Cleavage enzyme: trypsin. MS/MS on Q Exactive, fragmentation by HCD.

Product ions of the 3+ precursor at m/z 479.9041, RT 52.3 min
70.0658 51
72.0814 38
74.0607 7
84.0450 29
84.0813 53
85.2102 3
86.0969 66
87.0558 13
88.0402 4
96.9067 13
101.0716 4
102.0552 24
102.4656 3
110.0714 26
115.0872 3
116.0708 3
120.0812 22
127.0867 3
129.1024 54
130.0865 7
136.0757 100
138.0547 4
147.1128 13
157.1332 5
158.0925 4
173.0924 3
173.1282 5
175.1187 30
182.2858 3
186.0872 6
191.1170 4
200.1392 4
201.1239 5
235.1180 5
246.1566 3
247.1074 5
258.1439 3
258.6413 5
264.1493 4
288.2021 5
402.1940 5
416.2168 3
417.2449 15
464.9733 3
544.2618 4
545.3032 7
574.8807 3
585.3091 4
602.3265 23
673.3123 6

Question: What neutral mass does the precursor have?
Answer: 1436.690 Da, found by subtracting 1.00728 from the m/z and multiplying the difference by 3.

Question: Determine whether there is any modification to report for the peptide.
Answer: No, none to report.

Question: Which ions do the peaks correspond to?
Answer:
y1: 175.1187
y2: 288.2021
y3: 417.2449
y4: 545.3032
y5: 602.3265
b4: 402.1940
b7: 673.3123
y1-NH3: 158.0925
y4-H2O^2+: 264.1493
imm. E-H2O: 84.0450
imm. K-NH3: 84.0813
imm. L/I: 86.0969
imm. Q: 101.0716
imm. E: 102.0552
imm. Y: 136.0757

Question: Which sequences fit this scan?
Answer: {"SGKEAAEYGQELR": "very strong"}

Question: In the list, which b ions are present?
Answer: b4 and b7.

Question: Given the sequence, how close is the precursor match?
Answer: The error is +0.6 ppm relative to the theoretical m/z of 479.9038.

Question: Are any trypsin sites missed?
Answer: 1; cleavage was missed after K3.

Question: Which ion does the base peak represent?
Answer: The ion observed at m/z 136.0757 is imm. Y. It represents the immonium ion of tyrosine.